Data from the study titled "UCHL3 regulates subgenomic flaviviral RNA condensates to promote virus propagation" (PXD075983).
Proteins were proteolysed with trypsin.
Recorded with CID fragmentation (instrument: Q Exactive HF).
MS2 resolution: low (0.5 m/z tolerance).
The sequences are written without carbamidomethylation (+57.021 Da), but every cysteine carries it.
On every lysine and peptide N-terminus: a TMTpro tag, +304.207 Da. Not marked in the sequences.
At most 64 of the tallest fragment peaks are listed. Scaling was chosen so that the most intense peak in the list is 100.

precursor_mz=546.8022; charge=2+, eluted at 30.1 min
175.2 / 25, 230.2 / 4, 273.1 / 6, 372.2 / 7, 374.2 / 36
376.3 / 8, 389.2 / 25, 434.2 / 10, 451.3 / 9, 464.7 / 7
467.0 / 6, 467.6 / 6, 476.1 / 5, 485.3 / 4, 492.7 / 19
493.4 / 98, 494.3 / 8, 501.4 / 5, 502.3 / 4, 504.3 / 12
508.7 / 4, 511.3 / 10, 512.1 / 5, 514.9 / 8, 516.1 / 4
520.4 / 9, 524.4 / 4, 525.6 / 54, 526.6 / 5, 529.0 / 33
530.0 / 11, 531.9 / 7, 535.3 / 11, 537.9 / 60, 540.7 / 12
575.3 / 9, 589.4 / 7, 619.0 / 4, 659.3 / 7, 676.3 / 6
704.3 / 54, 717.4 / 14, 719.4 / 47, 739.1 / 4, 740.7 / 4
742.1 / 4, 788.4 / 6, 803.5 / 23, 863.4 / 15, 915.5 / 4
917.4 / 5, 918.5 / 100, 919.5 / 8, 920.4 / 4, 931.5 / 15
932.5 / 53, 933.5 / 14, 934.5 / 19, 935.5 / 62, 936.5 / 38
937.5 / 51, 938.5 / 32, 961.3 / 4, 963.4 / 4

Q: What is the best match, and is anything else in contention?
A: AQAEVDR
Probability correct: 95%

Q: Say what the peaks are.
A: 175.2: y1, 273.1: y2-NH3, 372.2: y3-NH3, 376.3: b1, 389.2: y3, 504.3: b2, 537.9: p-H2O^2, 575.3: b3, 589.4: y5, 704.3: b4, 717.4: y6, 803.5: b5, 918.5: b6, 919.5: b6 isotope

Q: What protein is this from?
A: ERC protein 2 (ERC2, O15083), residues 722 to 728 (not unique: other genes encoding it, 1).

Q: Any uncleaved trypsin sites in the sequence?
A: It has none.